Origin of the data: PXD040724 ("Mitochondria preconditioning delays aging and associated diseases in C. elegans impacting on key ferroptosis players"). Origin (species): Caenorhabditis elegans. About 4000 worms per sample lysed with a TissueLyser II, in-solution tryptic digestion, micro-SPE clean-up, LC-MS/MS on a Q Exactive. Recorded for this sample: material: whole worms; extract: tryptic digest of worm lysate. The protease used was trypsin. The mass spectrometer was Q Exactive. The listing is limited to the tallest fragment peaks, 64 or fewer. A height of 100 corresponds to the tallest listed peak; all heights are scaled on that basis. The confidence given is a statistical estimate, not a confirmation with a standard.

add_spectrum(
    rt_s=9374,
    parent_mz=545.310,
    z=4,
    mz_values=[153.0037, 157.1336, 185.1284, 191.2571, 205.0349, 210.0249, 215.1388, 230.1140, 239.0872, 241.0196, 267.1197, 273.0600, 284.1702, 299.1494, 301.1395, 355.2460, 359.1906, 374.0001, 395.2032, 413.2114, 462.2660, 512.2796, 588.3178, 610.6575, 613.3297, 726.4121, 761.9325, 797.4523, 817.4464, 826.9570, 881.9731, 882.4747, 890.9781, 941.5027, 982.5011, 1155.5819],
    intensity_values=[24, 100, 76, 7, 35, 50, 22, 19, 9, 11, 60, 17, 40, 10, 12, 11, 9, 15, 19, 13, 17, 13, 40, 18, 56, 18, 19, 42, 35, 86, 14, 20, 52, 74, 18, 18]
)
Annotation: 284.17 [y2] | 413.21 [y3] | 512.28 [y4] | 613.33 [y5] | 726.41 [y6] | 797.45 [y7] | 761.93 [y13 2+] | 185.13 [b2] | 1155.58 [b10] | 395.20 [y3-H2O] | 817.45 [y14-H2O 2+] | 881.97 [y15-NH3 2+] | 157.13 [a2] | 215.14 [int IT] | 230.11 [int TQ] | 882.47 [y15-NH3 2+ isotope]
Candidates:
1) LAITQEDIDRLLALTVEHK (confidence 99%)
Modified residues: none
Formula: C96H164N26O31
Intensity explained: 48%
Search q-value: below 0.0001
Protein: NADP-dependent oxidoreductase domain-containing protein (C35D10.6, Q18483)
Protein positions: 260-278
Species: Caenorhabditis elegans
Precursor neutral mass: 2177.211 Da
Stretches of unproven order: L1-A2, I3-E6, D7-R10, H18-K19